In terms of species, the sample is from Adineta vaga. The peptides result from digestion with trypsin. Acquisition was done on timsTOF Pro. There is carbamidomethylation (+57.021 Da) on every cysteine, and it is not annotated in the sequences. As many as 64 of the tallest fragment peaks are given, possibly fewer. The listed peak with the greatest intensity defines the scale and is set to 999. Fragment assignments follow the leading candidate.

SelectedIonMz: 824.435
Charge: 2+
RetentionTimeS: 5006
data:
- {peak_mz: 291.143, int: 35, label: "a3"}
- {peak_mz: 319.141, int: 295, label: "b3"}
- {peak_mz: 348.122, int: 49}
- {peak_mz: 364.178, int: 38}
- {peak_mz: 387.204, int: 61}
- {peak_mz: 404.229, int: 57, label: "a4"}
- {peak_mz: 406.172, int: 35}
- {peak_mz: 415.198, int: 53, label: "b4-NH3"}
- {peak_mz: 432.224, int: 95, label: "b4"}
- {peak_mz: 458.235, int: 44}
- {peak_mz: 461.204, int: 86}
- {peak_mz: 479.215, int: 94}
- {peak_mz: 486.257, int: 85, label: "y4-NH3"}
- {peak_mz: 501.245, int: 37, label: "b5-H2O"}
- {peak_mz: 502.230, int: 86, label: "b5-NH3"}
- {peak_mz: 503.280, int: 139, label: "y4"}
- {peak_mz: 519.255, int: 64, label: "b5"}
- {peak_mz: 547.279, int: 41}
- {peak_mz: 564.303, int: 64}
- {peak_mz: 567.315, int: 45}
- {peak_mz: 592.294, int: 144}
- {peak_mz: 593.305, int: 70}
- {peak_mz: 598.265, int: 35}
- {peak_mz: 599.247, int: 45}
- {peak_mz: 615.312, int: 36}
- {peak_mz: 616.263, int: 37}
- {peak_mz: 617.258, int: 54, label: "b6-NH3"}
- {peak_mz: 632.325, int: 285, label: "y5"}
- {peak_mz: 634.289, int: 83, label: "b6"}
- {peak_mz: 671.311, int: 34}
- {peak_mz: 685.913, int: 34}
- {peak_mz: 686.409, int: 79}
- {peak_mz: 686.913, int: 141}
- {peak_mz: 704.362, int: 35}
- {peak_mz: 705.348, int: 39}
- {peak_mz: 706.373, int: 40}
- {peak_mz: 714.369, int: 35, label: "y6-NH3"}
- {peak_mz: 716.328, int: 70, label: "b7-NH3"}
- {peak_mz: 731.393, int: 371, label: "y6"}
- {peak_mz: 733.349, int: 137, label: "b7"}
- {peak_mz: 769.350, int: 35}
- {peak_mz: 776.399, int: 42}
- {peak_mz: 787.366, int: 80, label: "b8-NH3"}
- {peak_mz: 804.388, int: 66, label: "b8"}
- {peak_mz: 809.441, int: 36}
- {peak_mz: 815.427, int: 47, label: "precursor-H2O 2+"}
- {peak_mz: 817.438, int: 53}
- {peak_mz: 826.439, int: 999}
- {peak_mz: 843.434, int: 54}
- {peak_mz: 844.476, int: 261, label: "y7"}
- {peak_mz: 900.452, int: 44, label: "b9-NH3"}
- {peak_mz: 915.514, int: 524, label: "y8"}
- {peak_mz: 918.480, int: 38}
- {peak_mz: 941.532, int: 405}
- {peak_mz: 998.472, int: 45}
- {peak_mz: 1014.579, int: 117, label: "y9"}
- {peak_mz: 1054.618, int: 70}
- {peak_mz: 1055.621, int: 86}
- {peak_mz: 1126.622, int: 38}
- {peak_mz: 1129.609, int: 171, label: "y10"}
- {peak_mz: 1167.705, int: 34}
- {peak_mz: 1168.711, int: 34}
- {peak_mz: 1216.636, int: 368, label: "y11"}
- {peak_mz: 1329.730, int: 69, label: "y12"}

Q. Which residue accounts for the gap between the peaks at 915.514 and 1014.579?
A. The interval measures 99.065 and matches valine (V), residue mass 99.068.

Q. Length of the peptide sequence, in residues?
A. 15 residues.

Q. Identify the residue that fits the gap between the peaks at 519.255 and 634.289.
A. Here the gap is 115.034, a match for aspartate (D) with its residue mass of 115.027.

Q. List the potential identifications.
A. GNFLSDVALVENLEK
Posterior probability: 0.98
Not ruled out: none